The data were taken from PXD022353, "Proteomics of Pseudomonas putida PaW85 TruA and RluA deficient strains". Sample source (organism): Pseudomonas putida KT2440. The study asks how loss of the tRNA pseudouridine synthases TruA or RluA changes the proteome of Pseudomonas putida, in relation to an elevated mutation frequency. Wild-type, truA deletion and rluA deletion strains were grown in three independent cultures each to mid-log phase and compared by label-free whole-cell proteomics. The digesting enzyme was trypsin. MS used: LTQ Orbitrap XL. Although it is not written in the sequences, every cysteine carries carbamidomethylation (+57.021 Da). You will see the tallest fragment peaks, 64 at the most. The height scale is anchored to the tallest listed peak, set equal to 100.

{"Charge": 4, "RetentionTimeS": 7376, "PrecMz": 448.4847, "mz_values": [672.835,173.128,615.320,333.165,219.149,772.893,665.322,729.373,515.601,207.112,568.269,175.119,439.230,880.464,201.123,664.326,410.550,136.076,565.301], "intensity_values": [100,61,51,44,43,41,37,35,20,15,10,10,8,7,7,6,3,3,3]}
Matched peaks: {"175.119": "y1", "439.230": "y3", "568.269": "y4", "665.322": "y5", "333.165": "y5^2+", "615.320": "y10^2+", "410.550": "y10^3+", "672.835": "y11^2+", "729.373": "y12^2+", "772.893": "y13^2+", "515.601": "y13^3+", "664.326": "y11-NH3^2+", "219.149": "a2", "173.128": "internal SL-CO", "201.123": "internal SL", "136.076": "imm Y"}
Sequence: VFSLDTGRLHPETYR (99%)
Mods: none
Elemental formula: C80H123N23O24
Share of listed intensity explained: 95%
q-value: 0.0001
Protein: Adenosine 5'-phosphosulfate reductase (cysH, Q88KG2)